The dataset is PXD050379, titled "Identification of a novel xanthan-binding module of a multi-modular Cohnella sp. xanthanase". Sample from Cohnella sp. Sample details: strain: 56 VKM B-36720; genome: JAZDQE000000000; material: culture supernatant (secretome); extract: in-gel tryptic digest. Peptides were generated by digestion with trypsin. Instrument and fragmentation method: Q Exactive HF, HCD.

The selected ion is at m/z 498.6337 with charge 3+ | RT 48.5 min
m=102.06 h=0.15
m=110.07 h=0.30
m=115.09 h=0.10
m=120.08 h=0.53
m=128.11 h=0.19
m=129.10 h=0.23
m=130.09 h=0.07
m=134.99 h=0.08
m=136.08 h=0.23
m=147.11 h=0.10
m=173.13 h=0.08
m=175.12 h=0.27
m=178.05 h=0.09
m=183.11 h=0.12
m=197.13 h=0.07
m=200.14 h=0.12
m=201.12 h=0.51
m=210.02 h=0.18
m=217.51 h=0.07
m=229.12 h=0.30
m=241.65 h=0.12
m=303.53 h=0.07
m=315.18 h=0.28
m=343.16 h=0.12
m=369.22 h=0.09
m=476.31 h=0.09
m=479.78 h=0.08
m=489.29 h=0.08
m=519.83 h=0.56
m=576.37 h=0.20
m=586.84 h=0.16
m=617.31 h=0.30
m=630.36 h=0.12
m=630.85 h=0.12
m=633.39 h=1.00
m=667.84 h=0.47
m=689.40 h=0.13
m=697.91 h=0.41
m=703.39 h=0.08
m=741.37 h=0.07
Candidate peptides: {"VENISIVTLRPPR": "99%"}
Molecular formula: C66H116N20O19
Share of listed intensity explained: 46%
Cleavages seen: 7 of 12
Measured neutral mass: 1492.879 Da
Residues whose order the peaks leave open: I6-R10
Peak assignments:
175.12  y1
369.22  y3
476.31  y8++
519.83  y9++
576.37  y10++
633.39  y11++
697.91  y12++
229.12  b2
343.16  b3
689.40  y12-NH3++
201.12  a2
102.06  imm. E